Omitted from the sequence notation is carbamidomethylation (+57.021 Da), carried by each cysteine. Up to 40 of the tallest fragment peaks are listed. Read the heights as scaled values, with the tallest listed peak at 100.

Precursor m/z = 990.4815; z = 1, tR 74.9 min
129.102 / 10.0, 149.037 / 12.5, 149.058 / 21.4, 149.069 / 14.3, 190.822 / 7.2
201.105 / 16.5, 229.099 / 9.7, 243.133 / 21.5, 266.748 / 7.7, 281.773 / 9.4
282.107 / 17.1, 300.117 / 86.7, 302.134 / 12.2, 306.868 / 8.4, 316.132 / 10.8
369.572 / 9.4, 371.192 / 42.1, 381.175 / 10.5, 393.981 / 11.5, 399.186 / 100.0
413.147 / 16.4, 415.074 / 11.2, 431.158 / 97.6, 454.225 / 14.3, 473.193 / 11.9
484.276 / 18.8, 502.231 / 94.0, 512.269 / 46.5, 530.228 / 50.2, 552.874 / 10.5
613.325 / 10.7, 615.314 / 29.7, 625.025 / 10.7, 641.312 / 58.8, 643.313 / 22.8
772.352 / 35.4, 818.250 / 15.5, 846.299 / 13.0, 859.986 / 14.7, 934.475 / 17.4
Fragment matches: [(229.099, "b2"), (316.132, "b3"), (431.158, "b4"), (530.228, "b5"), (643.313, "b6"), (772.352, "b7"), (413.147, "b4-H2O"), (201.105, "a2"), (502.231, "a5"), (615.314, "a6"), (282.107, "int. PSD-H2O"), (300.117, "int. PSD"), (302.134, "int. SDV"), (399.186, "int. PSDV"), (512.269, "int. PSDVL"), (641.312, "int. PSDVLE")]
Peptide matches:
1. MPSDVLEVT, confident, 99%
Mods: none; Monoisotopic mass: 989.4739 Da; Precursor error: +0.3 ppm; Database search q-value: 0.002; Source protein: Eukaryotic initiation factor 4A-I (EIF4A1, P60842); Position in protein: 216-224; Protein's organism: Homo sapiens; Residues whose order the peaks leave open: M1-P2, V8-T9

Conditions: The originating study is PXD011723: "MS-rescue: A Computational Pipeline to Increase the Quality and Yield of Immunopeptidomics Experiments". organism=Homo sapiens. These are peptides measured without any protease digest. Run on Orbitrap Fusion Lumos.